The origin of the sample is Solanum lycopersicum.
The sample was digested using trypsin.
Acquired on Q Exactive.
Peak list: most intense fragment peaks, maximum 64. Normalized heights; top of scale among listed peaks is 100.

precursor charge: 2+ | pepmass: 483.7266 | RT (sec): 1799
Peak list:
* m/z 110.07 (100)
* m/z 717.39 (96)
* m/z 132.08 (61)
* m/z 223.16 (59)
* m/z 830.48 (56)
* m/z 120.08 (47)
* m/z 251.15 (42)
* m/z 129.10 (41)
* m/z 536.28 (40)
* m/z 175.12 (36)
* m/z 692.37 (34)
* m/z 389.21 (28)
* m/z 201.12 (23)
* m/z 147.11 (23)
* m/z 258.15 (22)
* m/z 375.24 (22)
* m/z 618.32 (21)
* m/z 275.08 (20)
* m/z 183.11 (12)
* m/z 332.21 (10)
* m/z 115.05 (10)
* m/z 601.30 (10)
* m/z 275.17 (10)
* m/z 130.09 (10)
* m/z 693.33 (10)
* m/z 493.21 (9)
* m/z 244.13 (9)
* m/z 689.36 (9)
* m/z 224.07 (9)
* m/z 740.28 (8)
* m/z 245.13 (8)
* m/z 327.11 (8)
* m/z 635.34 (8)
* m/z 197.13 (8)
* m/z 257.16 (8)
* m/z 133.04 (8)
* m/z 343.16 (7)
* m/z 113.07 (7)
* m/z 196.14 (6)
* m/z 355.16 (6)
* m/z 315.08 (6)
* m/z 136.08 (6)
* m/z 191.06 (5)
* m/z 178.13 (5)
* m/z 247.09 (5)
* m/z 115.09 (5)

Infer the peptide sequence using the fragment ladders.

For precursor m/z 483.7266 and charge 2+: neutral mass 965.439 Da.

y series, read from the C-terminus, beginning at water plus a proton (19.018):
y1 147.11: +128.09 = K
y2 275.17: +128.06 = Q
y3 389.21: +114.04 = N
y4 536.28: +147.07 = F
y5 635.34: +99.06 = V
y6 692.37: +57.03 = G
Whole peptide (MH+) minus the last y ion: 274.08 = maybe C(+57.02) + N; order not shown

Putting the steps together: [274.08]GVFNQK. This is not a full sequence.

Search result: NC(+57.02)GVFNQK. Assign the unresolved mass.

Gap 274.08 -> NC(+57.02) (274.074)
Calculated mass 965.439 Da; observed 965.439 Da.

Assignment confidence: 0.99
Peaks accounted for: 120.08: immonium F, 129.10: y1-H2O, 130.09: y1-NH3, 133.04: immonium C(cam), 147.11: y1, 247.09: a2, 257.16: y2-H2O, 258.15: y2-NH3, 275.08: b2, 275.17: y2, 315.08: b3-NH3, 389.21: y3, 536.28: y4, 618.32: y5-NH3, 635.34: y5, 692.37: y6